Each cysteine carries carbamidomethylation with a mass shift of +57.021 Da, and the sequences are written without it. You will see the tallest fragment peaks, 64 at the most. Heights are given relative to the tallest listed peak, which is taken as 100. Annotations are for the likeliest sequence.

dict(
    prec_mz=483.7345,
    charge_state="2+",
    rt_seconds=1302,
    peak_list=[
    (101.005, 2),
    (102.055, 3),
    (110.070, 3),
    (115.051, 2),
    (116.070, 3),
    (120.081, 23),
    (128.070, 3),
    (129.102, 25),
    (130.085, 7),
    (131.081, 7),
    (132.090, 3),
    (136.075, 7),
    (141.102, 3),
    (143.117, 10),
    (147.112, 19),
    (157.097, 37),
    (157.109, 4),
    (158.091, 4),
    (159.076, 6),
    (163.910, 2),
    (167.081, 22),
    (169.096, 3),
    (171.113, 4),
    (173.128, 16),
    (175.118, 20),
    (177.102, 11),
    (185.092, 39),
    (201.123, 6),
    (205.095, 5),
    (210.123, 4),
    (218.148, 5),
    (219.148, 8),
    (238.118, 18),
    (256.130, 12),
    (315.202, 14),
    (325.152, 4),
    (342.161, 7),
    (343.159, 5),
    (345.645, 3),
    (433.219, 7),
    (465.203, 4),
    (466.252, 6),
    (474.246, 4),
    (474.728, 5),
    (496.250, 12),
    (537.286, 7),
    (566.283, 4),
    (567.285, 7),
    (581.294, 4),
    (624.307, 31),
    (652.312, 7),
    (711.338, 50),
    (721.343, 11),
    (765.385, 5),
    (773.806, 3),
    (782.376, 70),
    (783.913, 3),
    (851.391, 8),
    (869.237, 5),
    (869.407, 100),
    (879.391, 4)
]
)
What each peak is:
* 175.118 = y_1
* 496.250 = y_4
* 567.285 = y_5
* 624.307 = y_6
* 711.338 = y_7
* 782.376 = y_8
* 869.407 = y_9
* 185.092 = b_2
* 256.130 = b_3
* 343.159 = b_4
* 157.109 = y_1-H2O
* 158.091 = y_1-NH3
* 851.391 = y_9-H2O
* 167.081 = b_2-H2O
* 238.118 = b_3-H2O
* 325.152 = b_4-H2O
* 157.097 = a_2
* 474.728 = parent-H2O^2
* 131.081 = internal SA-CO
* 159.076 = internal SA
* 120.081 = imm F
Plausible peptides:
* PSASGASSFR, probability 99%
Theoretical neutral mass: 965.4567 Da; Mass error: -2.3 ppm; Cleavages seen: 7 of 9; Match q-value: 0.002; Source protein: Dolichyl-diphosphooligosaccharide--protein glycosyltransferase subunit 1 (AXG93_4476s1080, A0A176W6K3); Position in protein: 271-280; Taxon: Marchantia polymorpha; Measured neutral mass: 965.454 Da; Order not shown by the fragments: S7-F9

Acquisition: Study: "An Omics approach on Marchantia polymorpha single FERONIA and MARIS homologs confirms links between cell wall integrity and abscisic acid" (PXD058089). In terms of species, the sample is from Marchantia polymorpha. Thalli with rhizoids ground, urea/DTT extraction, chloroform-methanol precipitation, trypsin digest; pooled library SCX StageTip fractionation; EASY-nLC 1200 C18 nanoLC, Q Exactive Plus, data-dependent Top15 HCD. Sample details: run type: fraction series; material: thallus with rhizoids; pooled conditions: Tak-1, Tak-2, Mpfer-1, Mpmri-1; extract: strong cation exchange fractionation; fraction: SCX fraction 7. The enzyme used for digestion was trypsin. The instrument was Q Exactive Plus, and the fragmentation method was HCD.